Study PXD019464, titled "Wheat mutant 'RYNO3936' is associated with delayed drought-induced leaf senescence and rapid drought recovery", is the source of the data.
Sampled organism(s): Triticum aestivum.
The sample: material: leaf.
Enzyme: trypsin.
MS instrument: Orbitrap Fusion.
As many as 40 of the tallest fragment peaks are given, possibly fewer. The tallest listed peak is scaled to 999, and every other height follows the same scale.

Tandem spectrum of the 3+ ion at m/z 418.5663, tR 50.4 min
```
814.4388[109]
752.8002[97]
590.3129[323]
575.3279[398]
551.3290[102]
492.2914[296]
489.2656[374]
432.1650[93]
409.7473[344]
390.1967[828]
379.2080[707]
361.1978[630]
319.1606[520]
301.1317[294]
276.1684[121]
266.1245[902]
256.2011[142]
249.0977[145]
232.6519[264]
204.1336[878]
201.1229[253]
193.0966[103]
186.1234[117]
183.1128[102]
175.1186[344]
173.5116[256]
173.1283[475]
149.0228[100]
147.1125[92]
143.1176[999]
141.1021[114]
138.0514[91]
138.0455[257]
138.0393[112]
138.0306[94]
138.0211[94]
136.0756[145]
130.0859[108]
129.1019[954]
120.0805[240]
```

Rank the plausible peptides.
* HQLITATVADGK: almost certain

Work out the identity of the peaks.
129.1019 -> y1-H2O+, 130.0859 -> y1-NH3+, 147.1125 -> y1+, 173.1283 -> TV-CO internal, 183.1128 -> TV-H2O internal, 186.1234 -> y2-H2O+, 201.1229 -> TV internal, 204.1336 -> y2+, 249.0977 -> b2-NH3+, 266.1245 -> b2+, 319.1606 -> y3+, 361.1978 -> b3-H2O+, 379.2080 -> b3+, 390.1967 -> y4+, 489.2656 -> y5+, 492.2914 -> b4+, 575.3279 -> b5-H2O+, 590.3129 -> y6+